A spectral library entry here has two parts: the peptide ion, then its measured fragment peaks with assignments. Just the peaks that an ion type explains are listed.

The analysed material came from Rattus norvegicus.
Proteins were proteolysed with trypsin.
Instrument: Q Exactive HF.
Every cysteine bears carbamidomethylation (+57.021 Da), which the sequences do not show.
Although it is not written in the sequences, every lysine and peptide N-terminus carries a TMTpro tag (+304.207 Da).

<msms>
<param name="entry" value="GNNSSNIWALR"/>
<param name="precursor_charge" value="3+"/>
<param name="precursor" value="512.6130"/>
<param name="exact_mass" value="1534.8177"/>
<x>545.320 476.279 590.322 772.446 859.478 359.240 175.119 658.403 878.428 659.343 159.092 362.236 528.293 305.214 677.354 746.375 842.454 573.295 755.420 288.203 764.386 562.326 158.092 202.082 861.402 649.359 258.124 448.284 342.214 946.510 991.511</x>
<ab>1000 625 526 490 401 391 365 312 251 211 208 182 163 163 149 135 107 105 104 100 89 85 81 76 75 75 72 66 63 61 44</ab>
<assignment>"y4" "b2" "b3" "y6" "y7" "y3" "y1" "y5" "b6" "b4-H2O" "imm(W)" "b1" "y4-NH3" "tag ion" "b4" "b5-H2O" "y7-NH3" "b3-NH3" "y6-NH3" "y2" "b5" "a3" "y1-NH3" "internal-NS" "b6-NH3" "a4" "internal-WA" "a2" "y3-NH3" "y8" "b7"</assignment>
</msms>
Est. probability: 99%

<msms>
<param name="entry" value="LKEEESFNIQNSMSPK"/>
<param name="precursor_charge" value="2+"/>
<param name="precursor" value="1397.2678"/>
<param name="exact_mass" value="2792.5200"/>
<x>548.373 635.405 1585.871 967.520 1698.955 853.477 1095.579 1237.729 850.600 766.445 1108.686 979.643 451.320 1471.829 305.214 1324.761 418.298 2228.147 1322.707 2010.076 1078.552 1443.835 1556.807 1670.964 1469.776 1453.820 1557.882 1685.851 617.394 390.303 1077.569 1814.889 822.607 1808.994 951.648</x>
<ab>1000 389 383 183 180 180 169 168 140 138 136 125 117 108 103 102 91 83 80 66 63 51 49 38 37 35 31 30 28 28 24 24 21 20 20</ab>
<assignment>"y2" "y3" "b8" "y6" "b9" "y5" "y7" "b5" "b2" "y4" "b4" "b3" "y1" "b7" "tag ion" "b6" "b1" "b14-H2O" "y9" "b12-H2O" "y7-NH3" "a7" "y11" "a9" "y10" "b7-H2O" "a8" "y12" "y3-H2O" "a1" "y7-H2O" "y13" "a2" "b10-H2O" "a3"</assignment>
</msms>
Est. probability: 99%

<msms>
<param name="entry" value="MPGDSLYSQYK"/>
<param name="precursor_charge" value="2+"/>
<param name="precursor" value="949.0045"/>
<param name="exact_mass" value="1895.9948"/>
<x>436.255 1461.755 829.474 408.260 614.383 451.320 705.356 305.214 992.537 1192.654 905.472 1068.536 742.442 792.388 1283.625 1155.569 1105.623 1446.689 270.109 1265.615 1443.746 633.288 725.416 877.477 1364.703 470.225 1040.541 940.000 357.141 136.076 1137.557</x>
<ab>1000 905 391 356 306 304 277 274 270 267 179 170 166 127 125 78 74 70 58 55 55 52 48 48 46 42 42 42 41 37 32</ab>
<assignment>"b1" "y10" "y4" "a1" "y2" "y1" "b4" "tag ion" "y5" "y7" "b6" "b7" "y3" "b5" "b9" "b8" "y6" "b10" "internal-PGD" "b9-H2O" "y10-H2O" "internal-PGDSLY" "y3-NH3" "a6" "y9" "internal-PGDSL" "a7" "precursor-H2O 2+" "internal-PGDS" "imm(Y)" "b8-H2O"</assignment>
</msms>
Est. probability: 99%

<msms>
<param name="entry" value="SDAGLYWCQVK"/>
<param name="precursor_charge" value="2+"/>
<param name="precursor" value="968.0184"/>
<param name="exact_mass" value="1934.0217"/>
<x>451.320 911.480 748.416 838.478 1024.558 507.273 305.215 1385.647 1187.621 550.389 1097.559 635.332 1484.716 1257.591 720.422 1428.765 678.448 578.311 392.247 1069.563 883.483 159.092 136.076 1357.726 1229.601 607.336 959.018</x>
<ab>1000 874 791 546 487 474 395 365 355 345 313 300 274 249 238 226 212 191 160 150 149 135 105 99 80 68 64</ab>
<assignment>"y1" "b6" "b5" "y4" "y5" "b2" "tag ion" "b9" "y6" "y2" "b7" "b4" "b10" "b8" "a5" "y9" "y3" "b3" "b1" "a7" "a6" "imm(W)" "imm(Y)" "y8" "a8" "a4" "precursor-H2O 2+"</assignment>
</msms>
Est. probability: 99%